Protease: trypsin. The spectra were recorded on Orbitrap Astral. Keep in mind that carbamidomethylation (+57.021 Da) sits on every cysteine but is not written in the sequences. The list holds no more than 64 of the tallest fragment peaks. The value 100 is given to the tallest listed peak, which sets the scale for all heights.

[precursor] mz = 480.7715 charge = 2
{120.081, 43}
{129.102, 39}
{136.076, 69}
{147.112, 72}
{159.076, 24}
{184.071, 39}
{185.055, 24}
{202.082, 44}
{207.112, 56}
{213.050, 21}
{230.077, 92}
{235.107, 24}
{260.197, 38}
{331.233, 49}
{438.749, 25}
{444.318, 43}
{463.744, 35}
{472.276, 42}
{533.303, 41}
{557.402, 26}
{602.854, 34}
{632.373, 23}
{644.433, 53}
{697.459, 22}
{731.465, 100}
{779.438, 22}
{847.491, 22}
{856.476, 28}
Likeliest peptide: NDSSIIAIK - fair, 70%; NDSSLIAIK - speculative, 25%
These differ only by I and L, which have the same mass.
Neutral mass: 959.528 Da
Annotation (first sequence):
{120.081, 43} n/a
{129.102, 39} y1-H2O
{136.076, 69} n/a
{147.112, 72} y1
{159.076, 24} n/a
{184.071, 39} n/a
{185.055, 24} n/a
{202.082, 44} a2
{207.112, 56} n/a
{213.050, 21} b2-NH3
{230.077, 92} b2
{235.107, 24} n/a
{260.197, 38} y2
{331.233, 49} y3
{438.749, 25} n/a
{444.318, 43} y4
{463.744, 35} n/a
{472.276, 42} n/a
{533.303, 41} n/a
{557.402, 26} y5
{602.854, 34} n/a
{632.373, 23} n/a
{644.433, 53} y6
{697.459, 22} n/a
{731.465, 100} y7
{779.438, 22} n/a
{847.491, 22} n/a
{856.476, 28} n/a